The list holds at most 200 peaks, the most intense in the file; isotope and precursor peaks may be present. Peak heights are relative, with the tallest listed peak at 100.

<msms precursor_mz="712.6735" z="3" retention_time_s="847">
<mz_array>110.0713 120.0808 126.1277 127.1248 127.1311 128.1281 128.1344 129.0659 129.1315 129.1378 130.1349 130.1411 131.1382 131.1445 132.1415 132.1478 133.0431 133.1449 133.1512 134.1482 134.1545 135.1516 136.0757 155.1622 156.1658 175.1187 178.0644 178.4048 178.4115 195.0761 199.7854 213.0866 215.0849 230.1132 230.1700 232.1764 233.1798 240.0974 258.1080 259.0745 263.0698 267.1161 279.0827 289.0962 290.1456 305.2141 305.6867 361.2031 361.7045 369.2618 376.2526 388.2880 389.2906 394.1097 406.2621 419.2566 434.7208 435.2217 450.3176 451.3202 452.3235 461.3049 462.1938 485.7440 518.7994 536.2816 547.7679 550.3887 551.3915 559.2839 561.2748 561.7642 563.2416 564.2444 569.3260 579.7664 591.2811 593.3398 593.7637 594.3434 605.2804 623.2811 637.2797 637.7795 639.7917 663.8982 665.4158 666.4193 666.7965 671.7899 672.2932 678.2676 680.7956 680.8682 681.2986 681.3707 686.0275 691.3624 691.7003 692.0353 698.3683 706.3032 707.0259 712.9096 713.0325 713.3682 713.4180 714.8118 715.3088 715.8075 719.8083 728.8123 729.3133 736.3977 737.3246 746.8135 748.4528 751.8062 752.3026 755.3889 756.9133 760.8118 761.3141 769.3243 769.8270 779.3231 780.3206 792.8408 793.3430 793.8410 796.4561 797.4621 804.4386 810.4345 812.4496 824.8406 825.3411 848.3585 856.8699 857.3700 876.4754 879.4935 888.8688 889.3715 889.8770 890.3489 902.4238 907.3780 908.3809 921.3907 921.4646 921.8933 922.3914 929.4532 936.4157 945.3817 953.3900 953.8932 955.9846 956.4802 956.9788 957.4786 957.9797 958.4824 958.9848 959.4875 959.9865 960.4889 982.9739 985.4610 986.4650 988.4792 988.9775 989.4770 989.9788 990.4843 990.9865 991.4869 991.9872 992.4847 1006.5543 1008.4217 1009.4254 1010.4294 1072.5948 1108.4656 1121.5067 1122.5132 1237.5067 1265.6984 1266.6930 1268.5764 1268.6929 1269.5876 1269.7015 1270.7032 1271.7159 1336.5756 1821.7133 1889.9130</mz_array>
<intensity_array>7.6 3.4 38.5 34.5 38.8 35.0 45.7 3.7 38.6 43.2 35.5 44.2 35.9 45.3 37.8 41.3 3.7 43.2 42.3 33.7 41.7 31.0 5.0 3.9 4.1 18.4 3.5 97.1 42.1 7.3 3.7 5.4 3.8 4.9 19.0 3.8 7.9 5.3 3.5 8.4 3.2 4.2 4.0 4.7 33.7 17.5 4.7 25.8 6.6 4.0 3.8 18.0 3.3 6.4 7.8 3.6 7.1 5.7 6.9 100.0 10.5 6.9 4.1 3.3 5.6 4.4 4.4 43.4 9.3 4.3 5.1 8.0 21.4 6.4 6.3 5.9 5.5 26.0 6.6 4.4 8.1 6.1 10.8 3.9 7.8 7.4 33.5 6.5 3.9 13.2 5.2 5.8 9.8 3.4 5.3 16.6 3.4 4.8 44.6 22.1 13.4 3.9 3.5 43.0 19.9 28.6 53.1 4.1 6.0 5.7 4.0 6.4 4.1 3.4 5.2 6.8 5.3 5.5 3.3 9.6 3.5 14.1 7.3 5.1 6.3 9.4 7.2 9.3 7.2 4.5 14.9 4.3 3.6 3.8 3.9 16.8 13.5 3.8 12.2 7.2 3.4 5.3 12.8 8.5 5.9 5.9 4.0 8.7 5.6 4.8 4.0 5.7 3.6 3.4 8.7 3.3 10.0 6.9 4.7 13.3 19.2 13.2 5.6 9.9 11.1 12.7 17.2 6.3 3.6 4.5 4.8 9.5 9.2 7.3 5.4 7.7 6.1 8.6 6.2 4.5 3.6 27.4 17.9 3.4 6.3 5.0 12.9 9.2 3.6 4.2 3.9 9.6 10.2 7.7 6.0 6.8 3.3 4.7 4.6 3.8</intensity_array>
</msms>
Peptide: C[Carbamidomethyl]K[TMTpro]QM[Oxidation]FLTQTDTGDDR
How sure: 99%
Other contenders: none found
Chemical formula: C81[13C]7H143N23[15N]2O32S2; Precursor error: +1.8 ppm; Intensity explained: 41%; Backbone bonds with an ion: 12 of 14; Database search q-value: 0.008; Protein match: DNA-dependent protein kinase catalytic subunit (PRKDC, P78527); Taxon: Homo sapiens; Precursor neutral mass: 2134.999 Da; Order taken from the database: C1-K2, G12-D13
Assigned peaks:
  120.0808 imm F
  126.1277 reporter
  127.1248 reporter
  127.1311 reporter
  128.1281 reporter
  128.1344 reporter
  129.1315 reporter
  129.1378 reporter
  130.1349 reporter
  130.1411 reporter
  131.1382 reporter
  131.1445 reporter
  132.1415 reporter
  132.1478 reporter
  133.0431 imm C(cam)
  133.1449 reporter
  133.1512 reporter
  134.1482 reporter
  134.1545 reporter
  135.1516 reporter
  175.1187 y1
  290.1456 y2
  305.2141 cleaved tag
  361.2031 b3^2
  361.7045 b3^2 M+1
  434.7208 b4^2
  435.2217 b4^2 M+1
  462.1938 y4
  563.2416 y5
  564.2444 y5 M+1
  593.3398 b2
  594.3434 b2 M+1
  678.2676 y6
  779.3231 y7
  780.3206 y7 M+1
  804.4386 b4-64
  890.3489 y8-17
  907.3780 y8
  908.3809 y8 M+1
  1008.4217 y9
  1009.4254 y9 M+1
  1010.4294 y9 M+2
  1121.5067 y10
  1122.5132 y10 M+1
  1268.5764 y11
  1269.5876 y11 M+1

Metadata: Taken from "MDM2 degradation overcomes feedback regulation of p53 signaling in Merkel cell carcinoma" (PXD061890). Biological source: Homo sapiens. Peptides were produced with trypsin as the protease. Spectra were acquired by HCD fragmentation; the instrument was Orbitrap Fusion Lumos.